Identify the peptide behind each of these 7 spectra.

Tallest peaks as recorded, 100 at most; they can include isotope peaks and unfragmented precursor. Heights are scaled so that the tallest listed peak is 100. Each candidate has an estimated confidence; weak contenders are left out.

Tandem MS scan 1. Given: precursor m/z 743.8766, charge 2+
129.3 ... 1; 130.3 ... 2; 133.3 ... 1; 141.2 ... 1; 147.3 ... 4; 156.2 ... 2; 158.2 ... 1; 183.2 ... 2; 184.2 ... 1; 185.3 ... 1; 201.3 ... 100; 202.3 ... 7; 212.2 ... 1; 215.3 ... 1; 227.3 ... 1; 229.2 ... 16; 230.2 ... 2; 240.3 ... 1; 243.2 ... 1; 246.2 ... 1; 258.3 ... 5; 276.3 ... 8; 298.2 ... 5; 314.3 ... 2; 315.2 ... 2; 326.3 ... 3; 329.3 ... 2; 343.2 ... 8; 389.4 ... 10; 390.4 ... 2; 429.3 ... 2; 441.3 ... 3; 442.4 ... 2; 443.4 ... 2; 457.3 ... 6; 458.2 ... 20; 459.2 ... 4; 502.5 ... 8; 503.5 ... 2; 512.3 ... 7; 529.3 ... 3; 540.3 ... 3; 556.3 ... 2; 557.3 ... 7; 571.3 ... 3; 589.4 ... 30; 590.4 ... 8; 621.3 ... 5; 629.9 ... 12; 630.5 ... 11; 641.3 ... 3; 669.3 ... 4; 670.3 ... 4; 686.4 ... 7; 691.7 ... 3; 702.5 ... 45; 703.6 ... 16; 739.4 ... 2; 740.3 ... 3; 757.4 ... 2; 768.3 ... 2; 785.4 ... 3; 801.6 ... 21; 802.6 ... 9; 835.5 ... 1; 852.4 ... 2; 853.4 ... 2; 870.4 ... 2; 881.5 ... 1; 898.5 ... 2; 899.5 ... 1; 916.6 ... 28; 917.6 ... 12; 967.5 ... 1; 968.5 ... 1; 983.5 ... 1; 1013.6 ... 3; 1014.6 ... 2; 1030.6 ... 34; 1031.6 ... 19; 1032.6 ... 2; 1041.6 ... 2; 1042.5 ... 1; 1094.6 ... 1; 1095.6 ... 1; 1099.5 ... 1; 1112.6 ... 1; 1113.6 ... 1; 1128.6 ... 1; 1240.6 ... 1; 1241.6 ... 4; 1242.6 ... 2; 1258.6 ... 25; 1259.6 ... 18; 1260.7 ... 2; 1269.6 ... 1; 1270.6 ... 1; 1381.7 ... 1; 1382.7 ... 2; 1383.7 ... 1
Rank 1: DIC[+125.0477]NDVLSLLEK [90%]
From protein: 14-3-3 protein zeta/delta (YWHAZ, P63104)
Annotated peaks: {"147.3": "y1", "201.3": "a2", "229.2": "b2", "258.3": "y2-H2O", "276.3": "y2", "389.4": "y3", "390.4": "y3 M+1", "429.3": "a3", "457.3": "b3", "502.5": "y4", "503.5": "y4 M+1", "571.3": "b4", "589.4": "y5", "590.4": "y5 M+1", "629.9": "y10^2", "669.3": "b5-NH3", "686.4": "b5", "702.5": "y6", "703.6": "y6 M+1", "757.4": "a6", "768.3": "b6-NH3", "785.4": "b6", "801.6": "y7", "802.6": "y7 M+1", "870.4": "a7", "916.6": "y8", "917.6": "y8 M+1", "1013.6": "y9-NH3", "1014.6": "y9-NH3 M+1", "1030.6": "y9", "1031.6": "y9 M+1", "1241.6": "y10-NH3", "1242.6": "y10-NH3 M+1", "1258.6": "y10", "1259.6": "y10 M+1"}

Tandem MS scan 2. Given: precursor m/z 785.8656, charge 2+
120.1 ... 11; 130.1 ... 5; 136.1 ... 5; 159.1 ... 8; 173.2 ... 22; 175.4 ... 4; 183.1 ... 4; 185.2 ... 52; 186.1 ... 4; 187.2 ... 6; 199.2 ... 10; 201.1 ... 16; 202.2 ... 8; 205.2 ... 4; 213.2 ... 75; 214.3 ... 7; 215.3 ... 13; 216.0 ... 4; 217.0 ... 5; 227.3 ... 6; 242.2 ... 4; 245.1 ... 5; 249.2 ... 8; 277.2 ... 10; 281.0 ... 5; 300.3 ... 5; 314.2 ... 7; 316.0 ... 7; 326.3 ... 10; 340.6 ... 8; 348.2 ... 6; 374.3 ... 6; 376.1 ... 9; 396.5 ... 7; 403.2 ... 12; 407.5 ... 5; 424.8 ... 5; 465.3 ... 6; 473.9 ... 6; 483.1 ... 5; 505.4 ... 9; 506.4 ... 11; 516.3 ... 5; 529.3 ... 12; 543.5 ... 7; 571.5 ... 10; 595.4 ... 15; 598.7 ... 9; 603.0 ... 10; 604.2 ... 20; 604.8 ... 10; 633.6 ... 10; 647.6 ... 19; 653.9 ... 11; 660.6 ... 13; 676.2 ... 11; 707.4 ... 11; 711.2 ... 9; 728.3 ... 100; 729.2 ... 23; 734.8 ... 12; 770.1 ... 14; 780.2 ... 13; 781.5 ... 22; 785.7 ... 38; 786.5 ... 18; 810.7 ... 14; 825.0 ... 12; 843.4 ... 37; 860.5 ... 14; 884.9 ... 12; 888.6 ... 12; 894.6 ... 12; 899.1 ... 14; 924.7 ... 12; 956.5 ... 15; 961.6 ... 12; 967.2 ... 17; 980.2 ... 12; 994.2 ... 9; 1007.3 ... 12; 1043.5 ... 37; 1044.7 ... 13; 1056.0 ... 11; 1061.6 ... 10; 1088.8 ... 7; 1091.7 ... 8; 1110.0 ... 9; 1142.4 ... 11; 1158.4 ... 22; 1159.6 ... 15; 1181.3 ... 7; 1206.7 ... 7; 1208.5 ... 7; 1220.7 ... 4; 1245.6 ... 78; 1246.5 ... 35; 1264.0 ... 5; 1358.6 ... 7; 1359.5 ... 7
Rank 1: VLISDSLDPC[+125.0477]C[+125.0477]R [90%]
From protein: D-3-phosphoglycerate dehydrogenase (PHGDH, O43175)
Annotated peaks: {"175.4": "y1", "185.2": "a2", "213.2": "b2", "326.3": "b3", "403.2": "y2", "728.3": "y4", "729.2": "y4 M+1", "843.4": "y5", "956.5": "y6", "1043.5": "y7", "1044.7": "y7 M+1", "1158.4": "y8", "1159.6": "y8 M+1", "1245.6": "y9", "1246.5": "y9 M+1", "1358.6": "y10"}

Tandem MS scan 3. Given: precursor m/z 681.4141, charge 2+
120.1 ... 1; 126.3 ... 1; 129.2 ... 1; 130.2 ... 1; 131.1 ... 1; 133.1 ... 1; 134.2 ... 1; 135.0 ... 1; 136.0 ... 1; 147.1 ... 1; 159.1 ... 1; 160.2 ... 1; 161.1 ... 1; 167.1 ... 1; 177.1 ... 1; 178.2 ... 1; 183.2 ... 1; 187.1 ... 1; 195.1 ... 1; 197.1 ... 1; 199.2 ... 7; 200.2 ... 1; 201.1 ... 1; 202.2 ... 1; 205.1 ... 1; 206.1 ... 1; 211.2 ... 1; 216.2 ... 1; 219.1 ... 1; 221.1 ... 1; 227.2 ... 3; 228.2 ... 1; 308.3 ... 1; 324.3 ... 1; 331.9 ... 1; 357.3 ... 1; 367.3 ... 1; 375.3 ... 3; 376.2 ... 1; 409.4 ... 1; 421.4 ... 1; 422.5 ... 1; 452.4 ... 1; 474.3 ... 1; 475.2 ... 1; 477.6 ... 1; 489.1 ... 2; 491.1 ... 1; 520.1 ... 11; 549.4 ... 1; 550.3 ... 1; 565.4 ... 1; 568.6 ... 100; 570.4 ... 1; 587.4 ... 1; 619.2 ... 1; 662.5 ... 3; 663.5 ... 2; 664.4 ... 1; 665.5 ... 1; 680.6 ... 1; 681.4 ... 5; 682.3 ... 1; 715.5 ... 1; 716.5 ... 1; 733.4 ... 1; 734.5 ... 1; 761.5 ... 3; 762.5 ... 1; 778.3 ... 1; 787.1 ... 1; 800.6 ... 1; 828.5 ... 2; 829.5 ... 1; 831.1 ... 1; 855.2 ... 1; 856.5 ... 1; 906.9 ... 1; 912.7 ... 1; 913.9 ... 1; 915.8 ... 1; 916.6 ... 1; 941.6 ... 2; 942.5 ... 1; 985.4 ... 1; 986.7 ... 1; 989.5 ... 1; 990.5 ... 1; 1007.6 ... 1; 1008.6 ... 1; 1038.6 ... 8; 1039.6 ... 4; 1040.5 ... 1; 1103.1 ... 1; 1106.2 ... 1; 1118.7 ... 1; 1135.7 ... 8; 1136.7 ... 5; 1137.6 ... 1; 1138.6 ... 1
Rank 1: LLPPLLQIVC[+125.0477]K [90%]
From protein: Importin-4 (IPO4, Q8TEX9)
Annotated peaks: {"199.2": "a2", "227.2": "b2", "375.3": "y2", "376.2": "y2 M+1", "520.1": "y8^2", "568.6": "y9^2", "1038.6": "y8", "1039.6": "y8 M+1", "1135.7": "y9", "1136.7": "y9 M+1"}

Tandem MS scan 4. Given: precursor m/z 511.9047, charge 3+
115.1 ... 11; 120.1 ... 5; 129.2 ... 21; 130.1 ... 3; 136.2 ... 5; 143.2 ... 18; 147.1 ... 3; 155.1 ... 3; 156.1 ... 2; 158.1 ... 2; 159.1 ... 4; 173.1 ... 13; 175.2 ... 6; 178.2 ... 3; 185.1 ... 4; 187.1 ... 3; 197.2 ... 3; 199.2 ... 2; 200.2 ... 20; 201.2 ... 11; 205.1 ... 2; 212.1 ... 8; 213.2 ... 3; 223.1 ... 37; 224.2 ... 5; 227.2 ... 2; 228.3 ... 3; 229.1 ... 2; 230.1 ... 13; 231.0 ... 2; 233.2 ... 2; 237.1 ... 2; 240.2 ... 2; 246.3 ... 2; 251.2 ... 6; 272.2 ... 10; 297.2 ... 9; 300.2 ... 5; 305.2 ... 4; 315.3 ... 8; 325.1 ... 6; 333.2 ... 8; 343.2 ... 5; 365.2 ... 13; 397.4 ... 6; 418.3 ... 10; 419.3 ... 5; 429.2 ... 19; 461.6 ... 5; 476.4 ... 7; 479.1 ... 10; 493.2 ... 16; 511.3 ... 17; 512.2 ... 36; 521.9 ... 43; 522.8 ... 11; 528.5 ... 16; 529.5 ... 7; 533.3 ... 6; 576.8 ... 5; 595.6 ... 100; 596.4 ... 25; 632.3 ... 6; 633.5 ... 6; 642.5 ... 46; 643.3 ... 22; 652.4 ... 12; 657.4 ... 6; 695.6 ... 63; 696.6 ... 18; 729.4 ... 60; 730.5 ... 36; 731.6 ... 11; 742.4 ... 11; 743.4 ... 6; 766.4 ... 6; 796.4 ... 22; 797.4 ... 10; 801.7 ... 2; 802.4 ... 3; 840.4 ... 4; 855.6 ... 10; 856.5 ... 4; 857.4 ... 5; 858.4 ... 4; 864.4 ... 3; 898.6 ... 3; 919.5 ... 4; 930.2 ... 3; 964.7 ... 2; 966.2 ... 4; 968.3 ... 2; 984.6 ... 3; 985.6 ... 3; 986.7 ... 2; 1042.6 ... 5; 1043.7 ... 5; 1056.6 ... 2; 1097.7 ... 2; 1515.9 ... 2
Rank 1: AAETC[+125.0477]QEPKEFR [85%]; or none of these [15%]
From protein: NADH dehydrogenase [ubiquinone] 1 alpha subcomplex assembly factor 4 (NDUFAF4, Q9P032)
Annotated peaks: {"115.1": "a2", "120.1": "imm F", "143.2": "b2", "158.1": "y1-NH3", "175.2": "y1", "272.2": "b3", "305.2": "y2-NH3", "365.2": "b6^2", "729.4": "b6", "730.5": "b6 M+1"}

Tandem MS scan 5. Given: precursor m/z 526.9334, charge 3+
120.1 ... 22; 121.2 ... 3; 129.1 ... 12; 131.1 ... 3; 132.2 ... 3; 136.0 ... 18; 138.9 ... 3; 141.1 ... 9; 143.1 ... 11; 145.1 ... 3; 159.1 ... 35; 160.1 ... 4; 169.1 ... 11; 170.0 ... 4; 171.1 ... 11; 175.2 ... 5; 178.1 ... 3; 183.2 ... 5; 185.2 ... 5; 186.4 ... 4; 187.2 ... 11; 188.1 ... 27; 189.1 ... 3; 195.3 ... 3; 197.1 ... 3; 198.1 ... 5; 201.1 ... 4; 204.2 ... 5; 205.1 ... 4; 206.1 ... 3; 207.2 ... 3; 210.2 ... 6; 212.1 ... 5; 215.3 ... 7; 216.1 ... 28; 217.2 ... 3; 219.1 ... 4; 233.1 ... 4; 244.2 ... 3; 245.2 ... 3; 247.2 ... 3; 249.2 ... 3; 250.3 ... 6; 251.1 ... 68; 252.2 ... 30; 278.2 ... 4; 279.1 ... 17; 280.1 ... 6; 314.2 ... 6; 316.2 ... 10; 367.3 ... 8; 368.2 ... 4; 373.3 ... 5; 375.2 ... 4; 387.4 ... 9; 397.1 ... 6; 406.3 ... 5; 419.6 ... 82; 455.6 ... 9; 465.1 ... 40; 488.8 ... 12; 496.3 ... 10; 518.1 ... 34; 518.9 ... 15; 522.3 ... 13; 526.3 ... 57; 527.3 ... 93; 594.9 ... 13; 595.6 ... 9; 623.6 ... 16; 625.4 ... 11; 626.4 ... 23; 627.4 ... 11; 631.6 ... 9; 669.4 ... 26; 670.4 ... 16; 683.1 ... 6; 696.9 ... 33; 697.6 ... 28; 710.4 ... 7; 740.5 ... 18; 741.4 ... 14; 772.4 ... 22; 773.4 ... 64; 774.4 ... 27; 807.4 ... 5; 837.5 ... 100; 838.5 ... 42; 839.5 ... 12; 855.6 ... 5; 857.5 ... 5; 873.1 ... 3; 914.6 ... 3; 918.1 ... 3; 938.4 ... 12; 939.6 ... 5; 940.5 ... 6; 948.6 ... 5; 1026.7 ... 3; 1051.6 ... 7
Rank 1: SVFGHIC[+125.0477]SHLTPR [90%]
From protein: Myb-binding protein 1A (MYBBP1A, Q9BQG0)
Annotated peaks: {"120.1": "imm F", "159.1": "a2", "169.1": "b2-H2O", "175.2": "y1", "187.2": "b2", "316.2": "b3-H2O", "465.1": "y11^3", "594.9": "y9^2 or b10-H2O^2", "623.6": "y10^2 or y5", "696.9": "y11^2", "710.4": "y6", "938.4": "y7", "939.6": "y7 M+1", "1051.6": "y8"}

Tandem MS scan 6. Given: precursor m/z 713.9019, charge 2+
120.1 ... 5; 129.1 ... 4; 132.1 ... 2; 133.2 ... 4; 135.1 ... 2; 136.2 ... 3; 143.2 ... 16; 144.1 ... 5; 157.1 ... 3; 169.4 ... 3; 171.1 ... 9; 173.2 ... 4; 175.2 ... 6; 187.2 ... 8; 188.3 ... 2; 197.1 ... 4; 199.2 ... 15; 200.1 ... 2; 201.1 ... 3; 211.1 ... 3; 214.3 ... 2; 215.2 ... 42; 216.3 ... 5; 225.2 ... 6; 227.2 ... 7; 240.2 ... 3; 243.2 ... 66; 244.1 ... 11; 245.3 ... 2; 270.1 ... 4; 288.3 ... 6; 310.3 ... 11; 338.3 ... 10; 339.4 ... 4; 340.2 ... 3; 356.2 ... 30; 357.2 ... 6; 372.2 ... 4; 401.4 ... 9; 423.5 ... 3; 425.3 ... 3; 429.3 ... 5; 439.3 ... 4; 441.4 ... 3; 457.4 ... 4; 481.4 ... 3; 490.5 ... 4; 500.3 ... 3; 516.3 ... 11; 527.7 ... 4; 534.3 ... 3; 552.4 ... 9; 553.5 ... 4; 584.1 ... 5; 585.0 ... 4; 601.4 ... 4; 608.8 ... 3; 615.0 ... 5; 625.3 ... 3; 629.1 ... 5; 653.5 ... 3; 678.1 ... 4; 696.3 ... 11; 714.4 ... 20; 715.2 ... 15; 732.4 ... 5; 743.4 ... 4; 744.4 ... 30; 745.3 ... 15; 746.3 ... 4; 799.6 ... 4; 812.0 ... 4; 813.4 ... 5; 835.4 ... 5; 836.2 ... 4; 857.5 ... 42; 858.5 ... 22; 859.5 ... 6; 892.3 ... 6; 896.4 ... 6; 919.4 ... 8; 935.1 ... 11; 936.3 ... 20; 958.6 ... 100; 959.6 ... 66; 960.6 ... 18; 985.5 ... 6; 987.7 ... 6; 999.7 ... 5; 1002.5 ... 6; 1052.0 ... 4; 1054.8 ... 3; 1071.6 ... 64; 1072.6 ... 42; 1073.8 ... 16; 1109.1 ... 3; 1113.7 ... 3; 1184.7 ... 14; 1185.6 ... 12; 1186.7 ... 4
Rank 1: ELILTLC[+125.0477]DLIR [90%]
From protein: Enoyl-[acyl-carrier-protein] reductase, mitochondrial (MECR, Q9BV79)
Annotated peaks: {"157.1": "y1-H2O", "175.2": "y1", "215.2": "a2", "225.2": "b2-H2O", "243.2": "b2", "288.3": "y2", "338.3": "b3-H2O", "356.2": "b3", "357.2": "b3 M+1", "401.4": "y3", "516.3": "y4", "552.4": "b5-H2O", "553.5": "b5-H2O M+1", "744.4": "y5", "745.3": "y5 M+1", "857.5": "y6", "858.5": "y6 M+1", "958.6": "y7", "959.6": "y7 M+1", "1071.6": "y8", "1072.6": "y8 M+1", "1184.7": "y9", "1185.6": "y9 M+1"}

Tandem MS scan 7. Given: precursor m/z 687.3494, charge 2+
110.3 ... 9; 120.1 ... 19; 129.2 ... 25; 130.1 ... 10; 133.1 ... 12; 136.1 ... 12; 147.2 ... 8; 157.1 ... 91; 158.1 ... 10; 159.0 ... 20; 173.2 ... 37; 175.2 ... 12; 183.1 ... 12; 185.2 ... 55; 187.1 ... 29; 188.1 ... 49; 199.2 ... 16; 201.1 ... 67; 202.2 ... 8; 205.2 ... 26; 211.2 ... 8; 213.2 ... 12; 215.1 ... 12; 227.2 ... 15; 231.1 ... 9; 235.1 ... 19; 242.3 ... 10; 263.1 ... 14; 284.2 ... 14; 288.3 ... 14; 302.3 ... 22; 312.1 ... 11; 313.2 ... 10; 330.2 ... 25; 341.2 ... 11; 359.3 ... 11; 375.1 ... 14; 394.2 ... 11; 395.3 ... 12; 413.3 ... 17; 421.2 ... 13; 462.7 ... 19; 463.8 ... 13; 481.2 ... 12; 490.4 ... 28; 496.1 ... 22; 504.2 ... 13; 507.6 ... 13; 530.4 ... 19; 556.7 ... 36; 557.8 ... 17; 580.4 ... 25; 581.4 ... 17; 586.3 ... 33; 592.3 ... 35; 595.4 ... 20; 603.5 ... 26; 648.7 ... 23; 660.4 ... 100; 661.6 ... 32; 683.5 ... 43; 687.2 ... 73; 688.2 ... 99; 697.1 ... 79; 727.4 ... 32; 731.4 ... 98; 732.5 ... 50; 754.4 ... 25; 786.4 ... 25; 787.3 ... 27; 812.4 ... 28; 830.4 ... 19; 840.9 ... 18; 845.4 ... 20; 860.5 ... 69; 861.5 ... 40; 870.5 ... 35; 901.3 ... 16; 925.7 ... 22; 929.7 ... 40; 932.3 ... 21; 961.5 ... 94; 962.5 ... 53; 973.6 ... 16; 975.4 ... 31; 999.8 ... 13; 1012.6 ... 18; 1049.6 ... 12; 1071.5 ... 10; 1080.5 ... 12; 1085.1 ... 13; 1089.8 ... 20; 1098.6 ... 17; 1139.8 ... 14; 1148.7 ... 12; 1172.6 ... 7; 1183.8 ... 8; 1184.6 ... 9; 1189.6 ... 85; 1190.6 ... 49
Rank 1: AIC[+125.0477]TEAGLMALR [90%]
From protein: 26S proteasome regulatory subunit 4 (PSMC1, P62191)
Annotated peaks: {"157.1": "a2 or y1-H2O", "175.2": "y1", "185.2": "b2", "288.3": "y2", "359.3": "y3", "413.3": "b3", "490.4": "y4", "595.4": "y10^2", "603.5": "y5", "660.4": "y6", "661.6": "y6 M+1", "731.4": "y7", "732.5": "y7 M+1", "860.5": "y8", "861.5": "y8 M+1", "961.5": "y9", "962.5": "y9 M+1", "1172.6": "y10-NH3", "1189.6": "y10", "1190.6": "y10 M+1"}

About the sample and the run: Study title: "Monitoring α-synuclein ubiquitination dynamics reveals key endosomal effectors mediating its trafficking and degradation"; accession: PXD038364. The biological source of the sample is Homo sapiens. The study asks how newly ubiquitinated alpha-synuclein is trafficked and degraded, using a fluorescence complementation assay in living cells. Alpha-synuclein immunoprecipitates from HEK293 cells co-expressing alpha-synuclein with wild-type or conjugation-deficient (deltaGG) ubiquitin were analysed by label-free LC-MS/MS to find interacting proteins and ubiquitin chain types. Enzymatic digestion was performed using trypsin. MS2 resolution: low (0.5 m/z tolerance).